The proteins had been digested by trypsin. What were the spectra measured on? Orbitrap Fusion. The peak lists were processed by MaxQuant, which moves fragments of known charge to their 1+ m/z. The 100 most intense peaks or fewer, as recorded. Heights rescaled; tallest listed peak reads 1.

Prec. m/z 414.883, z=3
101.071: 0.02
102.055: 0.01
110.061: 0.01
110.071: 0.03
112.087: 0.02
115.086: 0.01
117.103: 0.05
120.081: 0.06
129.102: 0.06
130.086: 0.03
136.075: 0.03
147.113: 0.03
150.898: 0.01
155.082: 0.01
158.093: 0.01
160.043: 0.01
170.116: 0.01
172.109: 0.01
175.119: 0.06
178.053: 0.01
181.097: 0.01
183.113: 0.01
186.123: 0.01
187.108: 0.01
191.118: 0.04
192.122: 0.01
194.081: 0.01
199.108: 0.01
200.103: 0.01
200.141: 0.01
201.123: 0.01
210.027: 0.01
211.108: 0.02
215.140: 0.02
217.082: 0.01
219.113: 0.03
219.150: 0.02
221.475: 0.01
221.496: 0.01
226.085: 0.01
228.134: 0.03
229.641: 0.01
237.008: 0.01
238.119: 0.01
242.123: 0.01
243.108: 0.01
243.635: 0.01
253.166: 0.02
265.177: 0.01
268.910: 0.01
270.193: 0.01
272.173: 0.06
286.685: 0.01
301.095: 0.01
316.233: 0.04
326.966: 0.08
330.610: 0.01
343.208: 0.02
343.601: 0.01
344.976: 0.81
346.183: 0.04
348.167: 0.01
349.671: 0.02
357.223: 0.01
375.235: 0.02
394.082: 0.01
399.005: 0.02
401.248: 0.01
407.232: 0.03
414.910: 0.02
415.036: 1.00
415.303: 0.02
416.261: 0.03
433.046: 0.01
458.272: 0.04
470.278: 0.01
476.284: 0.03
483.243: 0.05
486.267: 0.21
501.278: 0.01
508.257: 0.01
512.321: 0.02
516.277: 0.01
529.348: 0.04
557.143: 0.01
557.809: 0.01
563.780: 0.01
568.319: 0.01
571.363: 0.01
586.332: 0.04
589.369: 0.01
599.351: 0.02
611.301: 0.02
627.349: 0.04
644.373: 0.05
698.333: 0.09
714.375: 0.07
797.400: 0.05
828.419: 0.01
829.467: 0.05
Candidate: VQAFVSQHGNR
Probability: 0.99
Competing matches: nothing close
PTMs: none
Chemical formula: C53H83N19O16
Matched intensity: 14%
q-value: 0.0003
Order taken from the database: V1-Q2, A3-F4, G9-N10
Fragment annotation:
698.333: y6+
120.081: immonium F
175.119: y1+
797.400: y7+
483.243: y4+
346.183: y3+
110.071: immonium H
228.134: b2+
349.671: y6++
112.087: immonium R-NH3
211.108: b2-NH3+
101.071: immonium Q
611.301: y5+
508.257: y9++
563.780: y10-NH3++
242.123: y4++
158.093: y1-NH3+
200.141: a2+